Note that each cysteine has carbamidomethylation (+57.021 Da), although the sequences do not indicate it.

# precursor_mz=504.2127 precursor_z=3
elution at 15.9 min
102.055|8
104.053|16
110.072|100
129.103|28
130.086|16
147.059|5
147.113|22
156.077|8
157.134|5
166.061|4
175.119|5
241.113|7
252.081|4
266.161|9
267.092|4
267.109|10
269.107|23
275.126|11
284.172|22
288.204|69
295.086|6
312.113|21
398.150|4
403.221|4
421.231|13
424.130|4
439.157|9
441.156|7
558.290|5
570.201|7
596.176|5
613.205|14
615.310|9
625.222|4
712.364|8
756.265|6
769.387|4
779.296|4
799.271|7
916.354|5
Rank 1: [Carbamyl]-MHEGDEGPGHHHK
Match probability: 0.99
Lower-ranked matches: -
Mods: carbamylation on the N-terminus
Chemical formula: C61H87N23O21S
Theoretical neutral mass: 1509.6168 Da
Precursor error: -0.3 ppm
Backbone bonds with an ion: 10 of 12
Protein: Protein S100-A9 (S100A9, P06702)
Protein's organism: Homo sapiens
Precursor neutral mass: 1509.616 Da
Order not shown by the fragments: M1-H2, G4-D5
Peak identities:
102.055,Imm-E
104.053,Imm-M
110.072,Imm-H
129.103,y1-H2O
130.086,y1-NH3
147.059,a1
147.113,y1
266.161,y2-H2O
267.109,internal-HE
275.126,internal-HH
284.172,y2
312.113,b2
403.221,y3-H2O
421.231,y3
439.157,internal-HEGD
441.156,b3
558.290,y4
613.205,b5
615.310,y5
712.364,y6
769.387,y7
799.271,b7

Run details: The sample was obtained from Homo sapiens. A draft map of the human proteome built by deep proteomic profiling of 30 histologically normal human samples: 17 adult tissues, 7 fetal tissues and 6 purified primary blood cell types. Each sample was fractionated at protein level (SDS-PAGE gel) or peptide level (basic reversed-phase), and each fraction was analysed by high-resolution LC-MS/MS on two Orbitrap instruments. Digestion was done with trypsin. The technique used to fragment the peptides was HCD.